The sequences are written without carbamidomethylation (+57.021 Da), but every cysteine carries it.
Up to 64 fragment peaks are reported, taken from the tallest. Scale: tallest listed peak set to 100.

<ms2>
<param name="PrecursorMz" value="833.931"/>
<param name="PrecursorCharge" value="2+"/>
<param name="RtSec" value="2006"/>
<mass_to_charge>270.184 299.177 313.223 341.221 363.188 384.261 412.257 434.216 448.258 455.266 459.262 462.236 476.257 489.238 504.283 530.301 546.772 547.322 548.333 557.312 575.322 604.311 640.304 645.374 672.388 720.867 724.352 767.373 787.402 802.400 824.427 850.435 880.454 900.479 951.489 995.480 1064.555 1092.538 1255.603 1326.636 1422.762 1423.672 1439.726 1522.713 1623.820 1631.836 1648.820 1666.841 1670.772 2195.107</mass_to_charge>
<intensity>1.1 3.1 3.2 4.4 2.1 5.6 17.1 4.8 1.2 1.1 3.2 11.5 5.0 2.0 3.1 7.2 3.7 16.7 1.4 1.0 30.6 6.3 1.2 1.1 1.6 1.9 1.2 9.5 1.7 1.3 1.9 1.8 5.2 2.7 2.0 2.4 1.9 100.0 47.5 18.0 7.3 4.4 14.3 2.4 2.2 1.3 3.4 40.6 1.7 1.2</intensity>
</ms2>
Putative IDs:
1. AGVIAYPDIYGLDSGR [confident, 99%]
Modified residues: none
Formula: C75H115N19O24
Calculated monoisotopic mass: 1665.8362 Da
Intensity explained: 76%
Bond coverage: 8 of 15
Precursor neutral mass: 1665.847 Da
Order taken from the database: A1-V3, G11-R16
What each peak is: 604.311: y(6) | 767.373: y(7) | 880.454: y(8) | 995.480: y(9) | 1092.538: y(10) | 546.772: y(10)++ | 1255.603: y(11) | 1326.636: y(12) | 1439.726: y(13) | 341.221: b(4) | 412.257: b(5) | 575.322: b(6) | 787.402: b(8) | 900.479: b(9) | 489.238: y(9)-H2O++ | 557.312: b(6)-H2O | 313.223: a(4) | 384.261: a(5) | 1666.841: p | 270.184: int. GVI

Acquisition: The sample was sourced from Phytophthora nicotianae. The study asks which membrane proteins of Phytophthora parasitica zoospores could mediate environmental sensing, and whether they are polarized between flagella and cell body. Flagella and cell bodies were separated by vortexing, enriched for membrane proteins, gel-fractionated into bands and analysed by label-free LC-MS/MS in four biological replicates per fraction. Cleaved with trypsin. Data acquired on timsTOF Pro.